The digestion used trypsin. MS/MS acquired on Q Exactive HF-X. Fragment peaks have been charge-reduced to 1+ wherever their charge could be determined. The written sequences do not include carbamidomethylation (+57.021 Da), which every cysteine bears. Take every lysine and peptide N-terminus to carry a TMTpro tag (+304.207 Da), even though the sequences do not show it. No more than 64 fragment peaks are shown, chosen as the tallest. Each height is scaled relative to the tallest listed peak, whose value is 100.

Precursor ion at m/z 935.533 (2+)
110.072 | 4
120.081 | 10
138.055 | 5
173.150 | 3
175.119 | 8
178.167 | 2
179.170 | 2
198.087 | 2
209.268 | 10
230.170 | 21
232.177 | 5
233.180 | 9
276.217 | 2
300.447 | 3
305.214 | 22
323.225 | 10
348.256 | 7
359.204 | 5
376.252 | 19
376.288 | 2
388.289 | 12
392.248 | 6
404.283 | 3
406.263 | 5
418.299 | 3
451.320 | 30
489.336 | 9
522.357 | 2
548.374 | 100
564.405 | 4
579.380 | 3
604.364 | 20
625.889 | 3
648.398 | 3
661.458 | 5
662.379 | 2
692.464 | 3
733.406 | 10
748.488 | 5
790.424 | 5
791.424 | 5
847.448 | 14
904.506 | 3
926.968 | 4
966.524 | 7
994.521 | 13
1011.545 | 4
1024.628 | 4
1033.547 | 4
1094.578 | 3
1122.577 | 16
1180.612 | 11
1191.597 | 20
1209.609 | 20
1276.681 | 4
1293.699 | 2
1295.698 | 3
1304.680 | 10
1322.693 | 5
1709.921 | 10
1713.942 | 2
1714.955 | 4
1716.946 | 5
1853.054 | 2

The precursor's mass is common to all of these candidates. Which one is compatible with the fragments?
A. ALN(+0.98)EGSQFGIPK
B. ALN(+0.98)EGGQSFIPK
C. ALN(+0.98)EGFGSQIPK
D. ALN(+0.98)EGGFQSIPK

Which one? D, ALN(+0.98)EGGFQSIPK. b and y ions matched to peaks: 10 for A, 11 for B, 11 for C and 14 for D.

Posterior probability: 99%
Peak identities:
| m/z | ion |
|---|---|
| 120.081 | Imm-F |
| 305.214 | intact tag |
| 348.256 | a1 |
| 376.252 | b1 |
| 451.320 | y1 |
| 489.336 | b2 |
| 548.374 | y2 |
| 604.364 | b3 |
| 661.458 | y3 |
| 733.406 | b4 |
| 748.488 | y4 |
| 790.424 | b5 |
| 847.448 | b6 |
| 966.524 | a7 |
| 994.521 | b7 |
| 1094.578 | a8 |
| 1122.577 | b8 |
| 1191.597 | b9-H2O |
| 1209.609 | b9 |
| 1304.680 | b10-H2O |
| 1322.693 | b10 |